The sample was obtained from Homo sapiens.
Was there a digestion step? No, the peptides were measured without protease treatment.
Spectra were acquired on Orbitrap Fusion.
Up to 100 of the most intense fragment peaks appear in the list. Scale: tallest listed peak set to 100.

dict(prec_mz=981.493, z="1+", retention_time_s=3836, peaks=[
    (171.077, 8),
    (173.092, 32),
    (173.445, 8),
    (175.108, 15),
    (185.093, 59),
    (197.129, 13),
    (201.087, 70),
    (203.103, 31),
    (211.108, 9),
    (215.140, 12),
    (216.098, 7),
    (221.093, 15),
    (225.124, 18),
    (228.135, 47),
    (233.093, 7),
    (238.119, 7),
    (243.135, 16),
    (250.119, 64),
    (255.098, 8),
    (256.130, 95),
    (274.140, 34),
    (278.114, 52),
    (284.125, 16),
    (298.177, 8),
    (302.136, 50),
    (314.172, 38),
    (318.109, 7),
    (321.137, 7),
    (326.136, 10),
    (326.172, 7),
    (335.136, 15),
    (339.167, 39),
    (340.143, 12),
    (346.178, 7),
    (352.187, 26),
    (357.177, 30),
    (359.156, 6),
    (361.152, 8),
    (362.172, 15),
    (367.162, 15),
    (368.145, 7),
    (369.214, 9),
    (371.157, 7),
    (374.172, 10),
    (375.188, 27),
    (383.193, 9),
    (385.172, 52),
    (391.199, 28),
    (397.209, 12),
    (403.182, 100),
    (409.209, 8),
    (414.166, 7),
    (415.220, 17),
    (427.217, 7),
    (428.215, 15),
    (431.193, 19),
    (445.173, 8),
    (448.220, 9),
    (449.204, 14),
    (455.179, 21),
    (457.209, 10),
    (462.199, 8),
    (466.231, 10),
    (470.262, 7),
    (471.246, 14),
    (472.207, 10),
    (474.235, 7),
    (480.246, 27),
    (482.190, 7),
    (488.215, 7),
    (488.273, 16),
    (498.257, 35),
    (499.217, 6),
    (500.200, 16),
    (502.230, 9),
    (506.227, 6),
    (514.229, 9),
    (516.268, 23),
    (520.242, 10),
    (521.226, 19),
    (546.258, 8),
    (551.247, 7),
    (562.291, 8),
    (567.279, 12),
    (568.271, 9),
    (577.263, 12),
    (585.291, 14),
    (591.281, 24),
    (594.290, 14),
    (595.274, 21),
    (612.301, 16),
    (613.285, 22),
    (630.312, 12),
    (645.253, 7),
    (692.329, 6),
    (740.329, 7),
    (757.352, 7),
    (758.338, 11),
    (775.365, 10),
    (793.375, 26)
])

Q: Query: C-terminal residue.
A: The residue is leucine or isoleucine (L/I).

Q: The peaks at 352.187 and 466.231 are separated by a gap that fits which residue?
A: Taking the difference yields 114.044, in agreement with asparagine (N), residue mass 114.043.

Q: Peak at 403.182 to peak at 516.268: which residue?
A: The residue matching the gap of 113.086 is leucine or isoleucine (L/I), residue mass 113.084.

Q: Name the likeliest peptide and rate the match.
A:
* TTAELNYGL (99%)

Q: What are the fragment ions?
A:
y3	352.187
y4	466.231
b2	203.103
b3	274.140
b4	403.182
b5	516.268
b6	630.312
b7	793.375
y4-H2O	448.220
y4-NH3	449.204
y5-NH3	562.291
b4-H2O	385.172
b5-H2O	498.257
b6-H2O	612.301
b6-NH3	613.285
b7-H2O	775.365
a2	175.108
a4	375.188
a5	488.273
internal TAE-H2O	284.125
internal TAE	302.136
internal AEL	314.172
internal NYG	335.136
internal ELN-H2O	339.167
internal ELN	357.177
internal LNY	391.199
internal TAEL	415.220
internal AELN	428.215
internal ELNY	520.242

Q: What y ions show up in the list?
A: y3 and y4.